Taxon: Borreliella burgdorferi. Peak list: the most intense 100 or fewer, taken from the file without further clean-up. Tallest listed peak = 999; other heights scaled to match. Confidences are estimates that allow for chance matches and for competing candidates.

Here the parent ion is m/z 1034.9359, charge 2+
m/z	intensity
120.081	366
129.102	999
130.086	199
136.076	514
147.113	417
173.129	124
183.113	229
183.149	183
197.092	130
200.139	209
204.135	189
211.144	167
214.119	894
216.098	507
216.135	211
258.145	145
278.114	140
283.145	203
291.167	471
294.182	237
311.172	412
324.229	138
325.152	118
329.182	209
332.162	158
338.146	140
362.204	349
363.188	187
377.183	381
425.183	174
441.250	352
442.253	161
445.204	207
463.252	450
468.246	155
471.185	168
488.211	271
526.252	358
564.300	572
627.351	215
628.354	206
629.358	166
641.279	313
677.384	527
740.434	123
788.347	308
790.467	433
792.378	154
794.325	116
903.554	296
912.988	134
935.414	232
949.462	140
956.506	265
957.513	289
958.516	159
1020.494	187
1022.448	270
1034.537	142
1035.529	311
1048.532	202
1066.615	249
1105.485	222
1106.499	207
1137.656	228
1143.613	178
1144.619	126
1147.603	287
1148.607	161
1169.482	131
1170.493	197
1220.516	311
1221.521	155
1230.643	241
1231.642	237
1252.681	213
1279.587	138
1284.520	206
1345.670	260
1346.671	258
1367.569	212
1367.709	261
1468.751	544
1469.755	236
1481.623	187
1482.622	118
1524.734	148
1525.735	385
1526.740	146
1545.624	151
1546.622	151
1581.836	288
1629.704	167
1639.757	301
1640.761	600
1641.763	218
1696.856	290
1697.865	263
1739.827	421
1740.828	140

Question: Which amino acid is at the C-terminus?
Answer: Lysine, i.e. K.

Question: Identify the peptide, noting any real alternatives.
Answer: VNYFNFDM[Oxidation]SFFDYSEK
Chance of being right: 0.99

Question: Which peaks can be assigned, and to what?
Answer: y1 at 147.113 | y3 at 363.188 | y4 at 526.252 | y5 at 641.279 | y6 at 788.347 | y7 at 935.414 | y8 at 1022.448 | y9 at 1169.482 | y10 at 1284.520 | y12 at 1545.624 | b2 at 214.119 | b3 at 377.183 | y1-H2O at 129.102 | y1-NH3 at 130.086 | y2-H2O at 258.145 | y9-CH4SO at 1105.485 | y10-CH4SO at 1220.516 | y11-CH4SO at 1367.569 | y12-CH4SO at 1481.623 | b2-NH3 at 197.092 | int(NYF) at 425.183 | imm(F) at 120.081 | imm(Y) at 136.076 | y9-CH4SO 13C at 1106.499 | y10-CH4SO 13C at 1221.521 | y12-CH4SO 13C at 1482.622 | y12 13C at 1546.622